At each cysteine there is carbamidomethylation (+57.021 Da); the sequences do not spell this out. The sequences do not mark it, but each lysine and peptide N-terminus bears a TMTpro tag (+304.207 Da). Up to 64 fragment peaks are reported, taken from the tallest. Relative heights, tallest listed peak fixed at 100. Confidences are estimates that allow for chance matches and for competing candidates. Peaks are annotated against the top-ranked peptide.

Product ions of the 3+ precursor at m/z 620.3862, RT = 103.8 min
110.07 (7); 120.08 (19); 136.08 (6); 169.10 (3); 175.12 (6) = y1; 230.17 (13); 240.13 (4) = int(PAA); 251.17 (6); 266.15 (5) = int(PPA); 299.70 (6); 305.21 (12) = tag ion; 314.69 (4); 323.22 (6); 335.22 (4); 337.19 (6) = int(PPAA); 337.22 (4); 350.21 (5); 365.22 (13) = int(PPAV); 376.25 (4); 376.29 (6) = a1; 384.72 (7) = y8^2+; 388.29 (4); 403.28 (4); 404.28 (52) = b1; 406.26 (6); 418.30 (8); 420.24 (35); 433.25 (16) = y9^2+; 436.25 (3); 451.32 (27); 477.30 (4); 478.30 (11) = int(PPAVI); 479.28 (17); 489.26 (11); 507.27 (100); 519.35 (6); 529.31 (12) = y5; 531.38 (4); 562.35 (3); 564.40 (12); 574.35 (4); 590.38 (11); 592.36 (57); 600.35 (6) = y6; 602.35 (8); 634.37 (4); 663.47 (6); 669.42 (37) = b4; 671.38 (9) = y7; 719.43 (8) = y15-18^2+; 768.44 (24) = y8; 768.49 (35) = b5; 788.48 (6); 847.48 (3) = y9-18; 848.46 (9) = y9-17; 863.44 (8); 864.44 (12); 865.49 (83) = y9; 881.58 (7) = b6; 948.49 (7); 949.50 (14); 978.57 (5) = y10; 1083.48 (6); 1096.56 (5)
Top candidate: VPPAVIIPPAAPLSGR
How sure: 99%
Elemental formula: C81[13C]7H148N20[15N]2O21
Calculated mass: 1858.1365 Da
Backbone bonds with an ion: 10 of 15
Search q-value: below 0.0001
Source protein: Serine/threonine-protein kinase WNK1 (Wnk1, P83741)
Species: Mus musculus
Neutral mass: 1858.137 Da
Residues the ladder does not order: P2-A4, P12-G15

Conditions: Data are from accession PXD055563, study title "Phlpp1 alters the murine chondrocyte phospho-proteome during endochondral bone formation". The sample was taken from Mus musculus. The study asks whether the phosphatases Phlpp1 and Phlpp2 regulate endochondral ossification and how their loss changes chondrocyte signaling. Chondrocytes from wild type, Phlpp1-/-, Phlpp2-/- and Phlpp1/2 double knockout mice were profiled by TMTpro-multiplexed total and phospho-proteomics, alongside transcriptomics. Digestion protease: trypsin. MS used: Orbitrap Fusion Lumos.